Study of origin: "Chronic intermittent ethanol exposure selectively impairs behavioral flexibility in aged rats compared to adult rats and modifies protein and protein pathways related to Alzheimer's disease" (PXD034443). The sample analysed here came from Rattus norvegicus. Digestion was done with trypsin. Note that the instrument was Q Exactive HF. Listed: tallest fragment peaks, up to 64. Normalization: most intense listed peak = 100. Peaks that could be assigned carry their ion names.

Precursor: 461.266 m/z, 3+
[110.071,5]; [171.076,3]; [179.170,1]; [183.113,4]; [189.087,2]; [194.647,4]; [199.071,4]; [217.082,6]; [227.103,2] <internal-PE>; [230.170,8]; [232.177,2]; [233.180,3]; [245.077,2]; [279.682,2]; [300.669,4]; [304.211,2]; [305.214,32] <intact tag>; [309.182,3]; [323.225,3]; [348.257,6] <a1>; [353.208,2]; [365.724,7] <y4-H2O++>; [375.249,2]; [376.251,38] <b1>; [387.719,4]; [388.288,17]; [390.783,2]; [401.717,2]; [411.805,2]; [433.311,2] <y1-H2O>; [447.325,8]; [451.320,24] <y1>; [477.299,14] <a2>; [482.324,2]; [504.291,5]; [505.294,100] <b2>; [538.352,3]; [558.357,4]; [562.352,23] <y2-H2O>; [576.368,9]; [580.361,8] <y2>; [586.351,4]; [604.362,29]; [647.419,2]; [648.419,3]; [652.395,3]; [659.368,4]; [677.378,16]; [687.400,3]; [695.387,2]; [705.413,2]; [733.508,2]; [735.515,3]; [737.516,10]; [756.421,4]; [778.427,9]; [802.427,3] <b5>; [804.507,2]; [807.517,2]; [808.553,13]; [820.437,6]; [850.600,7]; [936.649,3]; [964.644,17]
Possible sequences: {"[TMTpro]-AEEAPEK[TMTpro]": "good, 90%"}
Chemical formula: C48[13C]14H102N10[15N]4O20 | Theoretical neutral mass: 1380.7746 Da | Explained intensity: 49% | Cleavages seen: 4 of 6 | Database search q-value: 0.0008 | Species: Rattus norvegicus | Order not fixed by the main ion series: E3-P5